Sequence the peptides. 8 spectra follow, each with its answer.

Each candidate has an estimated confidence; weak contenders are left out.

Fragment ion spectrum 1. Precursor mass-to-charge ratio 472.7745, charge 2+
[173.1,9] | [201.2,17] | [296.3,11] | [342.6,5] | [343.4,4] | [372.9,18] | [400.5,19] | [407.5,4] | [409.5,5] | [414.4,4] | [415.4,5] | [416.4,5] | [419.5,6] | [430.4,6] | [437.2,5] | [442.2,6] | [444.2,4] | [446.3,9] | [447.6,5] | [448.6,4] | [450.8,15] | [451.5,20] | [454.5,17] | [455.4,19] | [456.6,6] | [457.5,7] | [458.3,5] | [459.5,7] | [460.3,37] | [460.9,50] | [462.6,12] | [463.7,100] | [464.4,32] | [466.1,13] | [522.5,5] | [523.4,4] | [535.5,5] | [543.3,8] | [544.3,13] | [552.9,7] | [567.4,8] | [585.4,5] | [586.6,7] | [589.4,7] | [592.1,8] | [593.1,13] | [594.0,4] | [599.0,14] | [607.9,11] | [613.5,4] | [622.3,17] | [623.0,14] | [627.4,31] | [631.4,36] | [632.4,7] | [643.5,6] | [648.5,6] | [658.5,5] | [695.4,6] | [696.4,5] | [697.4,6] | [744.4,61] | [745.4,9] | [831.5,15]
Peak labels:
y_4	430.4
y_5	544.3
y_6	631.4
y_7	744.4
y_7^2+	372.9
y_8	831.5
b_2	201.2
b_3-H2O	296.3
b_6-NH3	585.4
a_2	173.1
precursor-H2O^2+	463.7
y_6 iso1	632.4
y_7 iso1	745.4
Proposed sequence: LSLSNSPVK [firm, 99%]

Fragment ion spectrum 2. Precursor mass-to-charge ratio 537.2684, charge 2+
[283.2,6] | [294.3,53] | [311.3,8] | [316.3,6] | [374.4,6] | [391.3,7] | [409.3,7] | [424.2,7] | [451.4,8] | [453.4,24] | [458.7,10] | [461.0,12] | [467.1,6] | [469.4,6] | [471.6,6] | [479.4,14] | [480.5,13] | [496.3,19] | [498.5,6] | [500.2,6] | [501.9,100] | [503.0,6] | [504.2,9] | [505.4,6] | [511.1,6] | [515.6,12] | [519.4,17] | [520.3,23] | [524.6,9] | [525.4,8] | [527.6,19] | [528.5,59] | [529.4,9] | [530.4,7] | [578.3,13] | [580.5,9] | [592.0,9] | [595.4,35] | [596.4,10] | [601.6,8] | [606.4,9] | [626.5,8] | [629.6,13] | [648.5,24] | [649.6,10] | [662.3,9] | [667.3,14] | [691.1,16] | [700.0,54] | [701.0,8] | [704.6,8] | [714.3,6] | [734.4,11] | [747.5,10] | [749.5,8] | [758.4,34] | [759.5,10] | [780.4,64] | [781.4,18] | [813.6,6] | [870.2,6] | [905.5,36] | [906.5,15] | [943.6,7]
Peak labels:
y_2	294.3
y_3	409.3
y_4	496.3
y_5	595.4
y_6	758.4
y_7	905.5
y_7^2+	453.4
y_8^2+	501.9
b_3	316.3
b_5	578.3
b_7	780.4
y_3-H2O	391.3
precursor-H2O^2+	528.5
y_5 iso1	596.4
y_6 iso1	759.5
b_7 iso1	781.4
y_7 iso1	906.5
Proposed sequence: APFYVSDFK [firm, 99%]

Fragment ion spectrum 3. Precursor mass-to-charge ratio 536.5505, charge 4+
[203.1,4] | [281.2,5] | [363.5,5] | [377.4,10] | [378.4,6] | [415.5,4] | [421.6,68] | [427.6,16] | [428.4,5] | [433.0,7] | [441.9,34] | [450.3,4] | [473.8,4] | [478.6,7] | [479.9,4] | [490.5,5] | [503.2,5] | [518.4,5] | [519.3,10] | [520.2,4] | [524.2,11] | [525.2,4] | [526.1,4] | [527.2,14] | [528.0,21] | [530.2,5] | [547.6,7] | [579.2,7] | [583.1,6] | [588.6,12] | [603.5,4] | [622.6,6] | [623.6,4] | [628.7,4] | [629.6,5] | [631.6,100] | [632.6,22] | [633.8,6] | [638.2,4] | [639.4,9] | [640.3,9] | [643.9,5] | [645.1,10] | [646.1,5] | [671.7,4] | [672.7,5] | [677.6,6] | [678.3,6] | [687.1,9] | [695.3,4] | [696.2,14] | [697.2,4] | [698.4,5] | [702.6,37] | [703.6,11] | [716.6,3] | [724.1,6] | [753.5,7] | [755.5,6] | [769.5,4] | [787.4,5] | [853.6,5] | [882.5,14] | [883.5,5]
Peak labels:
y_5	603.5
y_6	716.6
y_11^2+	631.6
y_11^3+	421.6
y_12^2+	696.2
b_4	527.2
b_6	753.5
b_6^2+	377.4
b_7	882.5
b_7^2+	441.9
y_12-H2O^2+	687.1
b_7 iso1	883.5
Proposed sequence: LIHYPEEPATLYLTNLKK [firm, 99%]

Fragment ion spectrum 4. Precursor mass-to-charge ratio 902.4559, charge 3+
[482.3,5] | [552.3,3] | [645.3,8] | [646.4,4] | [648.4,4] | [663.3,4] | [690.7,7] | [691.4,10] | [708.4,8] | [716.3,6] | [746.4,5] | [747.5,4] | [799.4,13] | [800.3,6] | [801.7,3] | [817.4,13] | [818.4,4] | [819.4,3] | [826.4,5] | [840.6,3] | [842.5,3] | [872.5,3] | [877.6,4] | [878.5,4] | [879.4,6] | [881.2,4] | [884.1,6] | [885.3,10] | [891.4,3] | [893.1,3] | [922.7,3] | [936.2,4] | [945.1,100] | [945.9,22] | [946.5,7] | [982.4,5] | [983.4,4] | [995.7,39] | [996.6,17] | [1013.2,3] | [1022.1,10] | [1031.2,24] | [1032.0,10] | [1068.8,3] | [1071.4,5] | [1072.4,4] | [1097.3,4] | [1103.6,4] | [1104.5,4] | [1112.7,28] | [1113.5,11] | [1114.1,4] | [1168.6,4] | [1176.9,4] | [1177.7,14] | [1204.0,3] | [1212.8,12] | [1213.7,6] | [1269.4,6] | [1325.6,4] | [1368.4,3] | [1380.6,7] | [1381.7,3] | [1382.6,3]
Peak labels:
y_7	826.4
y_9	982.4
y_13	1380.6
y_18^2+	945.1
y_19^2+	995.7
y_20^2+	1031.2
y_21^2+	1112.7
y_23^2+	1212.8
b_5	482.3
b_7	716.3
b_8	817.4
b_13	1325.6
b_8-H2O	799.4
b_20^2+ or y_20-H2O^2+	1022.1
b_8-H2O iso1	800.3
b_8 iso1	818.4
y_13 iso1	1381.7
Proposed sequence: APLAEYATPPSNLPVSDGVYSSVKDK [good, 90%]

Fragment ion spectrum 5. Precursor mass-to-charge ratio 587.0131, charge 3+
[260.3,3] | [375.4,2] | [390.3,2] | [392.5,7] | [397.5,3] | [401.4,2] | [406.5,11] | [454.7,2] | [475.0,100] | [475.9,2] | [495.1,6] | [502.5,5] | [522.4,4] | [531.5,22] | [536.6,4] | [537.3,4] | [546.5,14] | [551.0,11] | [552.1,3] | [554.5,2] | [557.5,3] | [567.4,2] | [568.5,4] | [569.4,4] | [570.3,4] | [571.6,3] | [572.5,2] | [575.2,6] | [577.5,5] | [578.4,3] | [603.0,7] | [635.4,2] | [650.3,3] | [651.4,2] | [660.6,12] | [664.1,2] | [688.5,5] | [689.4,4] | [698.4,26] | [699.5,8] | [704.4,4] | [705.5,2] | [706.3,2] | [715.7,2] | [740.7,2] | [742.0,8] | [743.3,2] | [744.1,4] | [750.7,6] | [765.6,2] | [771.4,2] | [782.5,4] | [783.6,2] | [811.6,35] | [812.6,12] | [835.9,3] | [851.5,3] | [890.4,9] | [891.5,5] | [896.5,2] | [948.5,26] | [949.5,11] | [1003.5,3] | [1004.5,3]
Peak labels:
y_2	260.3
y_6	688.5
y_7	851.5
y_8	948.5
y_8^2+	475.0
y_9^2+	531.5
b_6	698.4
b_7	811.6
b_7^2+	406.5
b_9^2+	536.6
b_6 iso1	699.5
b_7 iso1	812.6
y_8 iso1	949.5
Proposed sequence: IKETLILPYVDVDLK [good, 90%]

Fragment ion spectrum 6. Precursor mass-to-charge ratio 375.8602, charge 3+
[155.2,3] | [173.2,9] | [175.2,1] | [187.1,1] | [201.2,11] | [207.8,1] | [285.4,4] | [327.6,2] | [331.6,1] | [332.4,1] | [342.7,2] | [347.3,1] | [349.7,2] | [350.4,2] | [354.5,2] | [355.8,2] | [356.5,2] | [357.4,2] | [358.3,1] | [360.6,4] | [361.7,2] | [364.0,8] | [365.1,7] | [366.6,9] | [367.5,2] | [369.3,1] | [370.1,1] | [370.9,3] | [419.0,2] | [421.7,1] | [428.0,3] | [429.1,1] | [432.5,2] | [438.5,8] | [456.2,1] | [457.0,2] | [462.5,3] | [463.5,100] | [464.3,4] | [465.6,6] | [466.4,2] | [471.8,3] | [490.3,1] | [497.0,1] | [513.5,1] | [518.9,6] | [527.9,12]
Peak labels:
y_6^2+	364.0
y_7^2+	428.0
y_8^2+	463.5
y_9^2+	527.9
b_2	201.2
a_2	173.2
Proposed sequence: AEAQVHVSER [good, 95%]

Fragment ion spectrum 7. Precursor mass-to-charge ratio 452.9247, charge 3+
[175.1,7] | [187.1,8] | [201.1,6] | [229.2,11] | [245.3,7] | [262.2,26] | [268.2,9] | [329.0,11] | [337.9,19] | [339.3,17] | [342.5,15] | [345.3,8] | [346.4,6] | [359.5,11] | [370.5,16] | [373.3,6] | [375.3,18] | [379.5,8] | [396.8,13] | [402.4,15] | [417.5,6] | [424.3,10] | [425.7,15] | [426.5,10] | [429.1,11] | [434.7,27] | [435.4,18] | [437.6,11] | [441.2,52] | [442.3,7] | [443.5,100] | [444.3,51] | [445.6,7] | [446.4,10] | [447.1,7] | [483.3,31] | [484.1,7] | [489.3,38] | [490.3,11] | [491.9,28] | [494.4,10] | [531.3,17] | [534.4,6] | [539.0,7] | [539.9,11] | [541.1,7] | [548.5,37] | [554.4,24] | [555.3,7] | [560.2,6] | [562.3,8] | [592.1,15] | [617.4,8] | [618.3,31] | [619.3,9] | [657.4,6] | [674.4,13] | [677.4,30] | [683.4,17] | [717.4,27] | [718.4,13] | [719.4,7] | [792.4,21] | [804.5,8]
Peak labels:
y_1	175.1
y_2	262.2
y_3	375.3
y_4	489.3
y_5	617.4
y_6	674.4
y_6^2+	337.9
y_7^2+	402.4
y_9^2+	494.4
b_6	554.4
b_7	683.4
b_7^2+	342.5
b_9^2+	434.7
b_10^2+	491.9
b_11^2+	548.5
b_12^2+	592.1
y_6-NH3	657.4
a_3	229.2
y_4 iso1	490.3
b_6 iso1	555.3
Proposed sequence: KGAILAEGQNLSR [firm, 99%]

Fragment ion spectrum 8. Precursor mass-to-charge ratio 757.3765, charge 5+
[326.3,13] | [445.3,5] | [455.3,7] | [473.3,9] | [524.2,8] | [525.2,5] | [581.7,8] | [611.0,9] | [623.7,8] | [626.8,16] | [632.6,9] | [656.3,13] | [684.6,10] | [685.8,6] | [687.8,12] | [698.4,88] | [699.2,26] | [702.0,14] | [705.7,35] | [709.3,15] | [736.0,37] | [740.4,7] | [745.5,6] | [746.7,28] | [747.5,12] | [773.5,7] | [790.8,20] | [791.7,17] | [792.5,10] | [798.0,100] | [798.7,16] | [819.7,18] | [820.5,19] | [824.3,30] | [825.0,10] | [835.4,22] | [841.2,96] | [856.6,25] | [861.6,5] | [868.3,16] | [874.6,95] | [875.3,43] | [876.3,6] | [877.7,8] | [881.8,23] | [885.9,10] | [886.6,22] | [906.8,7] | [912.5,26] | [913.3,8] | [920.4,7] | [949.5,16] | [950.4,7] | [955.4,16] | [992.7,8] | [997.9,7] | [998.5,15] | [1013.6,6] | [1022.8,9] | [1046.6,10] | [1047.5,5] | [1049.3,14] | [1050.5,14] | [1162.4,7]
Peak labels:
y_7	875.3
y_16^2+	997.9
y_17^2+	1046.6
y_17^3+	698.4
y_18^3+	736.0
y_20^3+	798.0
y_21^3+	841.2
y_22^3+	874.6
y_23^3+	912.5
y_24^3+	955.4
b_8	920.4
b_9	1049.3
b_10	1162.4
b_4-H2O	473.3
b_16-H2O^2+	885.9
y_5 or b_11^2+	632.6
y_7 iso1	876.3
Proposed sequence: EITFDNAEELTEEGLPFLILFHHPDDKDITQR [good, 90%]

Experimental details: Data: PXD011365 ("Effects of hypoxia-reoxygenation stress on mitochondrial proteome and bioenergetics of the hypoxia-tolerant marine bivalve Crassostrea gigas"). Organism of origin: Magallana gigas. Proteins were proteolysed with trypsin. MS2 resolution: low (0.5 m/z tolerance).